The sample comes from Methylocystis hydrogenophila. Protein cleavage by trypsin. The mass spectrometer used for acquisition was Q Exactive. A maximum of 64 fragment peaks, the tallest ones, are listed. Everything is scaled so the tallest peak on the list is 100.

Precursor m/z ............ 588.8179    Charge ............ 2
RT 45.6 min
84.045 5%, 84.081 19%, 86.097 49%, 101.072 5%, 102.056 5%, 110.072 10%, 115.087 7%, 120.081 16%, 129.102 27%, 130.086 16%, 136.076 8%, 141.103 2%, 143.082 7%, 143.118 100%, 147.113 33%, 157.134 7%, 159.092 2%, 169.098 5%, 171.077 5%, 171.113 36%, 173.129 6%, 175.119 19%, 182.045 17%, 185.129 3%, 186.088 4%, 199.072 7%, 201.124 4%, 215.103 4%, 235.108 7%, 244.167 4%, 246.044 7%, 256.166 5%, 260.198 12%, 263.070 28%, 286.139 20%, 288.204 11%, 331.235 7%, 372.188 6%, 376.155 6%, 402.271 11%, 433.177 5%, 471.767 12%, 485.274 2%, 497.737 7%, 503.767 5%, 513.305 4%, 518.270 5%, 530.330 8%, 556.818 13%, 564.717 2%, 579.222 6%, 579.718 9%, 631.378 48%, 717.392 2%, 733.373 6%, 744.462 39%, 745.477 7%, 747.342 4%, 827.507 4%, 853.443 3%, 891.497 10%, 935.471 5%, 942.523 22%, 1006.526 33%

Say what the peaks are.
147.113 is y1, 260.198 is y2, 331.235 is y3, 402.271 is y4, 530.330 is y5, 631.378 is y6, 744.462 is y7, 891.497 is y8, 1006.526 is y9, 503.767 is y9^2, 171.113 is b2, 286.139 is b3, 433.177 is b4, 129.102 is y1-18, 130.086 is y1-17, 513.305 is y5-17, 942.523 is y9-64, 471.767 is y9-64^2, 853.443 is b9-64, 143.118 is a2, 556.818 is p-64^2, 115.087 is internal-AA-28, 143.082 is internal-AA, 157.134 is internal-AI-28, 185.129 is internal-AI, 215.103 is internal-VD, 256.166 is internal-AAI, 263.070 is internal-DM(+15.99), 372.188 is internal-TQAA, 376.155 is internal-DM(+15.99)L, 84.045 is imm(Q-17), 84.081 is imm(K-17), 86.097 is imm(L/I), 101.072 is imm(Q)

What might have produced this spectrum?
AVDM(+15.99)LTQAAIK - confident, 99%